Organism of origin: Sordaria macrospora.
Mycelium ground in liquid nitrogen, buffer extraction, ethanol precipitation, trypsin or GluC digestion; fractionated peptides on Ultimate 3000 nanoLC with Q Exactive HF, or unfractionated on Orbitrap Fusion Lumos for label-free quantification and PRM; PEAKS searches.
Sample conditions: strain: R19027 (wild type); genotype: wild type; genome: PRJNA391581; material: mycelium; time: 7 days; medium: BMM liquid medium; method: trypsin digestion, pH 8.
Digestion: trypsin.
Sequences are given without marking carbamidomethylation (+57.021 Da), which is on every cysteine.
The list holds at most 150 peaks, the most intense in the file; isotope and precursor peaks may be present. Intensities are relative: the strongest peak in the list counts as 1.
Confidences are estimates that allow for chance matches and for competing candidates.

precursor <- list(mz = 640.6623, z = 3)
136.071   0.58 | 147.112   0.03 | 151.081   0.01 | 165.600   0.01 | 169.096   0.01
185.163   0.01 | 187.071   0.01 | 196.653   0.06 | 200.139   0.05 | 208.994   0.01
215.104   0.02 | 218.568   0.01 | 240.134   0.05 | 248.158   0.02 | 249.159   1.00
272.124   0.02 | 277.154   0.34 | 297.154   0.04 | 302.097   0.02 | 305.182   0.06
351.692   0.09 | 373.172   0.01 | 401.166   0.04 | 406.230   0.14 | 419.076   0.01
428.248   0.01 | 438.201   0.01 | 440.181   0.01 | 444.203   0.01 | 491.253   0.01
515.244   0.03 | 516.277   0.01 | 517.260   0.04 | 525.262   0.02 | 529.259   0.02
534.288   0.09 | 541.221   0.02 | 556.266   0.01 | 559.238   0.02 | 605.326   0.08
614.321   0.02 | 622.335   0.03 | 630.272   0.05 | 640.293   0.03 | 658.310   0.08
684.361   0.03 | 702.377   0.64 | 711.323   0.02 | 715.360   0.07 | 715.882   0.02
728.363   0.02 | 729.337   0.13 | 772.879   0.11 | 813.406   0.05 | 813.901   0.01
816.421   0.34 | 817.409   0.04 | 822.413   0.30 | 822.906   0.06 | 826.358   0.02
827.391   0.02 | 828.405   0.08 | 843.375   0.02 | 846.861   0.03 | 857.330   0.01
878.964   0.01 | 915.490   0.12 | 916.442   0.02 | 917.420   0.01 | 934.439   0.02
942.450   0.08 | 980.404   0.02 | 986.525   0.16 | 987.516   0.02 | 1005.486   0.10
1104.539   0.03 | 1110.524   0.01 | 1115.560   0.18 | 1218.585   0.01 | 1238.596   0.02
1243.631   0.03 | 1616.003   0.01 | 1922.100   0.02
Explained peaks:
- y(1), 147.112
- y(2), 248.158
- y(3), 305.182
- y(4), 406.230
- y(5), 534.288
- y(6), 605.326
- y(7), 702.377
- y(7)(2+), 351.692
- y(8), 816.421
- y(9), 915.490
- y(10), 986.525
- y(11), 1115.560
- y(12)(2+), 622.335
- y(14)(2+), 715.360
- y(15)(2+), 772.879
- y(16)(2+), 822.413
- y(17)(2+), 878.964
- b(2), 277.154
- b(4), 491.253
- b(8), 934.439
- b(9), 1005.486
- b(11), 1218.585
- y(5)-H2O, 516.277
- y(5)-NH3, 517.260
- y(7)-H2O, 684.361
- y(16)-H2O(2+), 813.406
- b(8)-H2O, 916.442
- b(8)-NH3, 917.420
- b(16)-NH3(2+), 828.405
- a(2), 249.159
- int(PA), 169.096
- int(GE), 187.071
- int(VD), 215.104
- int(VDG), 272.124
- int(PAQ), 297.154
- int(DGE), 302.097
- int(VDGE), 401.166
- int(KEAV), 428.248
- y(16)-H2O(2+) iso1, 813.901
Hits:
- YIVDGEKEAVNPAQTGTK - 99%
Calculated monoisotopic mass: 1918.9636 Da; Mass error: +0.8 ppm; Explained intensity: 71%; Bond coverage: 16 of 17; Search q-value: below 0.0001; Protein's organism: Sordaria macrospora; Residues the ladder does not order: G5-E6